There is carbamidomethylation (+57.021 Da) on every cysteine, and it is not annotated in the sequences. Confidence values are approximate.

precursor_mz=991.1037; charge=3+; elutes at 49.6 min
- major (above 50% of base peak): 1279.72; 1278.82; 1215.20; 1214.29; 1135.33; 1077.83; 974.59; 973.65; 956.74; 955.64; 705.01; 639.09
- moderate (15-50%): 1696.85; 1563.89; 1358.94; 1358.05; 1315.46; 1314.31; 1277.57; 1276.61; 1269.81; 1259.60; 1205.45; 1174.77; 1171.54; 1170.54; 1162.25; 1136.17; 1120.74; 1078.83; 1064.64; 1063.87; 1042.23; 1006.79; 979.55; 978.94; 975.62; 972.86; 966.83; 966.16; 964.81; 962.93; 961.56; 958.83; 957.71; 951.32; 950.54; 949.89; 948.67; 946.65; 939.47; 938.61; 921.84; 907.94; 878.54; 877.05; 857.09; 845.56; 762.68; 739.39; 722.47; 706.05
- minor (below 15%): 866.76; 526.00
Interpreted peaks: 526.00 -> y9²⁺, 705.01 -> y12²⁺ +PNF, 762.68 -> y13²⁺ +D, 949.89 -> y16²⁺ +M(ox)NN, 1006.79 -> y17²⁺ +I, 1042.23 -> y18²⁺ +A, 1077.83 -> y19²⁺ +A, 1135.33 -> y20²⁺ +D, 1170.54 -> y21²⁺ +A, 1214.29 -> y22²⁺ +S, 1278.82 -> y23²⁺ +E, 1314.31 -> y24²⁺ +A, 1358.05 -> y25²⁺ +S, 948.67 -> y26³⁺ +E, 961.56 -> b19²⁺, 1269.81 -> y23-H2O²⁺, 1174.77 -> b23-H2O²⁺
Best candidate: GAESAESADAAIM(ox)NNDPNFTETIDESKK
Conf.: high
Modifications: oxidation on M13; Calculated mass: 2970.3037 Da; Precursor error: -4.8 ppm; Share of listed intensity explained: 31%; Cleavages seen: 14 of 27; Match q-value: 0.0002; Protein match: Contactin-associated protein-like 2 (Cntnap2, Q9CPW0); Neutral mass: 2970.289 Da; Residues whose order the peaks leave open: G1-A2, M13-N15, P17-F19, T20-K28

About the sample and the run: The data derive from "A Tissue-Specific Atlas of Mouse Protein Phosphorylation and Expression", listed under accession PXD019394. Source species: Mus musculus. Experimental condition: run type: fraction series; material: brain; extract: whole proteome, in-gel tryptic digest; fraction: 3. Protease for the digest: trypsin. MS/MS on LTQ Orbitrap, fragmentation by CID. Fragment tolerance: 0.5 m/z.